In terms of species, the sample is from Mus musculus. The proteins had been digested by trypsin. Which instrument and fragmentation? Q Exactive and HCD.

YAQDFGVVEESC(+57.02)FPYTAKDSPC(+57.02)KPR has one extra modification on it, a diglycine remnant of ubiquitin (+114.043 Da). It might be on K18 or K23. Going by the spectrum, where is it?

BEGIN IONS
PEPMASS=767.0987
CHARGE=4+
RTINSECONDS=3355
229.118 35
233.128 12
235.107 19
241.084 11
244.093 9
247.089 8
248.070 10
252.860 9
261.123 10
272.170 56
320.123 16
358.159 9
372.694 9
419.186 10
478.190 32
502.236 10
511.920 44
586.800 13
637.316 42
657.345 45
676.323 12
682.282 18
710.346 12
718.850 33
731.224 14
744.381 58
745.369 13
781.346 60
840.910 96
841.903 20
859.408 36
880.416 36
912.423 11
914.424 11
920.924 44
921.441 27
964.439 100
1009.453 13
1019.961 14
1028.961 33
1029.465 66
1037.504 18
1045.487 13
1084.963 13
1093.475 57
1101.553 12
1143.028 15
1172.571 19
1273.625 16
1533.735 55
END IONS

Site assignment: K18 (YAQDFGVVEESC(+57.02)FPYTAK(+114.04)DSPC(+57.02)KPR). The modification must be on K18, not on K23, to fit y5 at 657.345, y6 at 744.381 and y7 at 859.408.

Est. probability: 0.99
Matched peaks:
mz,ion
272.17,y2
657.35,y5
744.38,y6
372.69,y6²⁺
859.41,y7
1101.55,y8
1172.57,y9
586.80,y9²⁺
1273.63,y10
637.32,y10²⁺
718.85,y11²⁺
1533.74,y12
511.92,y12³⁺
840.91,y13²⁺
920.92,y14²⁺
964.44,y15²⁺
1028.96,y16²⁺
1093.48,y17²⁺
1143.03,y18²⁺
235.11,b2
478.19,b4
682.28,b6
781.35,b7
880.42,b8
1009.45,b9
710.35,y11-NH3²⁺
912.42,y14-NH3²⁺
1019.96,y16-H2O²⁺
1084.96,y17-NH3²⁺
229.12,int(VE)
233.13,int(PY-CO)
244.09,int(QD)
248.07,int(SC(+57.02))
261.12,int(PY)
320.12,int(DFG)
358.16,int(VEE)
1029.47,y16²⁺ isotope